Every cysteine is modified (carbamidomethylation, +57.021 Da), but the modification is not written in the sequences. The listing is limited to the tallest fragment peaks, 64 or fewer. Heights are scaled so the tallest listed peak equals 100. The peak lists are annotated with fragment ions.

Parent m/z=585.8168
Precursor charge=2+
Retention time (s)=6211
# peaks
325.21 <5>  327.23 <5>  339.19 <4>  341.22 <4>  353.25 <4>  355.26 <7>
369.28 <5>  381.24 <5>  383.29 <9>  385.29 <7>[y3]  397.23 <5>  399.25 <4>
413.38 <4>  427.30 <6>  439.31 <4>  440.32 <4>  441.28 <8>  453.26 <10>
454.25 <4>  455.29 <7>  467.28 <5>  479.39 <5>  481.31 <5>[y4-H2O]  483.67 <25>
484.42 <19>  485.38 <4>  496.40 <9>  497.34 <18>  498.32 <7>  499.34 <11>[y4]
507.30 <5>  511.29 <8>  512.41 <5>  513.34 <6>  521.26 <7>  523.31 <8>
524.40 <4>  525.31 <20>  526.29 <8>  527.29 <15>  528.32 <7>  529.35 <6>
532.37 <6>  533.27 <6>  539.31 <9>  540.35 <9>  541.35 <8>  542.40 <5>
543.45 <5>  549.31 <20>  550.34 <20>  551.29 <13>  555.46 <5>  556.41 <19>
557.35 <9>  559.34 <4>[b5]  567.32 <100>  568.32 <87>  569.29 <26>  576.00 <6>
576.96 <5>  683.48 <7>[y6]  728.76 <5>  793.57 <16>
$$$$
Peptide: GEW(+15.99)VALNPLR (confidence 0.35)
Precursor neutral mass: 1169.619 Da

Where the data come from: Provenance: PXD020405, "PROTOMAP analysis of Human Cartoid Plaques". The sample originates from Homo sapiens. Sample conditions: material: carotid atherosclerotic plaque tissue; clinical group: carotid atherosclerosis; method: SDS-PAGE in-gel tryptic digest, label-free LC-MS/MS; fraction: gel band 3. The proteins underwent trypsin digestion. Fragmentation method: CID. Fragment m/z values are accurate only to about 0.5.